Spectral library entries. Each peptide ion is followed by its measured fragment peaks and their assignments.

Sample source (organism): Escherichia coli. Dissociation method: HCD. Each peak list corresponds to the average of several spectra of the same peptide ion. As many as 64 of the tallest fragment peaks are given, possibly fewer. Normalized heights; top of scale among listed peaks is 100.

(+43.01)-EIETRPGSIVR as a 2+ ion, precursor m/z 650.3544
MZ 641.84 INT 100.0 precursor-NH3²⁺
MZ 628.85 INT 38.1
MZ 443.27 INT 24.4 y8²⁺
MZ 175.12 INT 23.1 y1
MZ 564.33 INT 19.4 y10²⁺
MZ 628.38 INT 17.0 y6
MZ 173.06 INT 9.3 b1
MZ 619.85 INT 6.3
MZ 314.17 INT 5.6
MZ 868.50 INT 5.5 y8-NH3
MZ 997.54 INT 5.2 y9-NH3
MZ 1125.59 INT 4.1 b10
MZ 286.14 INT 3.9 b2
MZ 641.36 INT 3.6 precursor-H2O²⁺
MZ 129.10 INT 3.2
MZ 1097.60 INT 3.1 a10
MZ 672.33 INT 3.0 b5
MZ 102.06 INT 2.6 E immonium
MZ 767.45 INT 2.6 y7-NH3
MZ 215.14 INT 2.6 internal IE-CO
MZ 1026.52 INT 2.4 b9
MZ 1108.57 INT 2.4 b10-NH3
MZ 257.16 INT 2.3 y2-NH3
MZ 243.13 INT 2.3 internal IE
MZ 158.09 INT 2.2 y1-NH3
MZ 217.12 INT 2.2
MZ 147.11 INT 2.1
MZ 197.13 INT 1.9
MZ 145.06 INT 1.8 a1
MZ 112.09 INT 1.8 R-NH3 immonium
MZ 162.58 INT 1.7
MZ 632.84 INT 1.7
MZ 1080.57 INT 1.7
MZ 1110.62 INT 1.5 y10-NH3
MZ 655.31 INT 1.5 b5-NH3
MZ 1009.50 INT 1.5 b9-NH3
MZ 185.17 INT 1.4
MZ 244.13 INT 1.4
MZ 110.07 INT 1.4
MZ 415.18 INT 1.4 b3
MZ 241.13 INT 1.3
MZ 359.03 INT 1.3
MZ 116.07 INT 1.3
MZ 115.09 INT 1.2
MZ 1082.59 INT 1.2
MZ 258.15 INT 1.2 a2
MZ 314.69 INT 1.2 y6²⁺
MZ 611.35 INT 1.2 y6-NH3
MZ 120.08 INT 1.2
MZ 136.08 INT 1.1
MZ 913.44 INT 1.1 b8
MZ 274.19 INT 1.1 y2
MZ 398.16 INT 1.0
MZ 162.60 INT 1.0
MZ 130.09 INT 1.0
Probability correct: 99%

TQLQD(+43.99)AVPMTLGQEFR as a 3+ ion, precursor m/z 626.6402
MZ 383.23 INT 100.0
MZ 636.31 INT 91.2 y5
MZ 300.19 INT 78.9
MZ 780.35 INT 71.3
MZ 166.09 INT 58.9
MZ 1005.54 INT 58.0
MZ 215.14 INT 56.2
MZ 789.43 INT 47.3
MZ 850.45 INT 46.2 y7
MZ 230.11 INT 42.0 b2
MZ 229.16 INT 35.4
MZ 609.26 INT 34.2
MZ 749.40 INT 34.2 y6
MZ 136.08 INT 32.7
MZ 1078.54 INT 32.4 y9
MZ 322.19 INT 28.6 y2
MZ 175.12 INT 28.2 y1
MZ 806.42 INT 27.3
MZ 201.13 INT 27.1
MZ 653.29 INT 26.3
MZ 217.14 INT 25.5
MZ 129.10 INT 24.5
MZ 1007.46 INT 24.0
MZ 245.13 INT 22.4
MZ 681.29 INT 21.3
MZ 736.32 INT 19.7
MZ 344.18 INT 19.5
MZ 201.11 INT 18.6
MZ 981.49 INT 18.0 y8
MZ 247.11 INT 17.8
MZ 809.44 INT 16.2
MZ 778.42 INT 16.0
MZ 610.25 INT 15.4
MZ 504.24 INT 15.4
MZ 761.36 INT 15.3
MZ 197.13 INT 14.6
MZ 579.29 INT 14.4 y4
MZ 528.31 INT 13.8
MZ 212.10 INT 13.4 b2-H2O
MZ 191.12 INT 13.1
MZ 216.10 INT 12.8
MZ 153.10 INT 12.7
MZ 211.15 INT 12.7
MZ 229.10 INT 12.4
MZ 315.13 INT 12.3 internal GQE
MZ 226.12 INT 12.3 y3²⁺
MZ 183.15 INT 12.3
MZ 611.29 INT 12.2
MZ 183.11 INT 12.1
MZ 312.14 INT 12.0 internal PMT-H2O
MZ 529.74 INT 11.8
MZ 169.13 INT 11.8
MZ 330.15 INT 11.6 internal PMT
MZ 195.08 INT 11.5
MZ 413.28 INT 11.4
MZ 185.17 INT 11.2
MZ 583.34 INT 11.1
MZ 244.13 INT 10.8
MZ 891.50 INT 10.8
MZ 943.47 INT 10.7
MZ 539.78 INT 10.5 y9²⁺
MZ 1065.47 INT 10.5
MZ 980.45 INT 10.5
MZ 1152.57 INT 10.5
Probability correct: 99%

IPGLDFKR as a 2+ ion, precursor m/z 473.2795
MZ 86.10 INT 100.0 L/I immonium
MZ 116.07 INT 54.0
MZ 70.07 INT 51.0 P immonium
MZ 129.10 INT 44.8
MZ 84.08 INT 42.6 K-NH3 immonium
MZ 110.07 INT 37.5
MZ 416.74 INT 29.7 y7²⁺
MZ 72.08 INT 27.7
MZ 147.11 INT 27.1
MZ 130.09 INT 24.4
MZ 175.12 INT 22.5 y1
MZ 544.29 INT 21.9
MZ 359.72 INT 16.8
MZ 466.24 INT 16.8
MZ 621.38 INT 15.4
MZ 246.16 INT 13.5
MZ 362.19 INT 11.6
MZ 120.08 INT 11.5 F immonium
MZ 183.15 INT 11.0 a2
MZ 218.15 INT 10.2
MZ 261.16 INT 9.1
MZ 211.15 INT 9.1 b2
MZ 528.82 INT 9.0
MZ 735.42 INT 9.0 y6
MZ 398.57 INT 8.0
MZ 197.13 INT 6.8
MZ 115.09 INT 6.6
MZ 659.39 INT 6.4
MZ 84.05 INT 6.4
MZ 136.08 INT 6.3
MZ 416.26 INT 5.8
MZ 251.15 INT 5.5
MZ 432.23 INT 5.4
MZ 515.78 INT 5.2
MZ 831.51 INT 5.2
MZ 501.78 INT 4.9
MZ 677.41 INT 4.9
MZ 185.17 INT 4.8
MZ 102.06 INT 4.3
MZ 155.08 INT 4.1
MZ 143.12 INT 4.1
MZ 493.29 INT 4.1
MZ 104.05 INT 4.1
MZ 832.47 INT 4.1 y7
MZ 345.72 INT 4.0
MZ 433.22 INT 4.0
MZ 565.31 INT 4.0 y4
MZ 398.90 INT 3.9
MZ 508.29 INT 3.8
MZ 253.17 INT 3.7
MZ 112.09 INT 3.7 R-NH3 immonium
MZ 334.19 INT 3.7
MZ 380.20 INT 3.7
MZ 223.16 INT 3.7
MZ 772.47 INT 3.5
MZ 158.09 INT 3.5 y1-NH3
MZ 402.26 INT 3.4
MZ 465.29 INT 3.4
MZ 726.40 INT 3.3
MZ 450.29 INT 3.3 y3
MZ 388.26 INT 3.2
MZ 101.07 INT 3.2
MZ 171.11 INT 3.1
MZ 87.06 INT 3.1
Probability correct: 99%

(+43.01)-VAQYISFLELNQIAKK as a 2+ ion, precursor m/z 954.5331
MZ 1290.75 INT 100.0 y11
MZ 342.18 INT 84.0 b3
MZ 505.24 INT 72.1 b4
MZ 457.27 INT 61.2
MZ 143.08 INT 50.3 b1
MZ 1403.84 INT 48.2 y12
MZ 214.12 INT 36.6 b2
MZ 200.10 INT 31.0 internal AQ
MZ 1056.65 INT 30.6 y9
MZ 245.11 INT 28.4
MZ 1203.72 INT 27.9 y10
MZ 385.25 INT 27.4
MZ 943.57 INT 27.4 y8
MZ 1566.90 INT 26.6 y13
MZ 363.17 INT 24.2 internal AQY
MZ 227.10 INT 23.4
MZ 299.17 INT 22.3
MZ 231.15 INT 20.8
MZ 326.17 INT 17.7
MZ 136.08 INT 16.7 Y immonium
MZ 346.25 INT 16.6 y3
MZ 1243.65 INT 16.2
MZ 934.05 INT 16.1
MZ 814.53 INT 15.9 y7
MZ 199.18 INT 14.4
MZ 175.12 INT 14.2
MZ 372.17 INT 13.7
MZ 701.43 INT 13.5 y6
MZ 618.33 INT 13.4 b5
MZ 477.25 INT 13.2 a4
MZ 147.11 INT 13.2 y1
MZ 395.27 INT 12.8
MZ 201.12 INT 12.7 internal IS
MZ 209.11 INT 12.4
MZ 227.18 INT 12.3
MZ 1057.68 INT 12.2
MZ 883.51 INT 11.9 y15²⁺
MZ 296.20 INT 11.7
MZ 1239.67 INT 11.6
MZ 947.03 INT 11.5
MZ 1128.56 INT 11.2
MZ 1123.58 INT 10.7
MZ 1010.50 INT 10.6
MZ 1198.11 INT 10.5
MZ 171.11 INT 10.4
MZ 226.12 INT 10.2
MZ 962.51 INT 10.1
MZ 249.16 INT 9.7 internal YI-CO
MZ 829.42 INT 9.5
MZ 489.24 INT 9.5
MZ 498.33 INT 9.5
MZ 702.43 INT 9.2 y12²⁺
MZ 292.13 INT 9.2 internal QY
MZ 466.31 INT 9.2
MZ 1319.66 INT 9.0
MZ 584.32 INT 8.6
MZ 687.33 INT 8.3
MZ 459.33 INT 8.3 y4
MZ 928.49 INT 8.2
MZ 275.21 INT 8.2 y2
MZ 277.16 INT 8.0 internal YI
MZ 183.15 INT 7.9
MZ 832.43 INT 7.7
MZ 200.14 INT 7.7 internal AK
Probability correct: 99%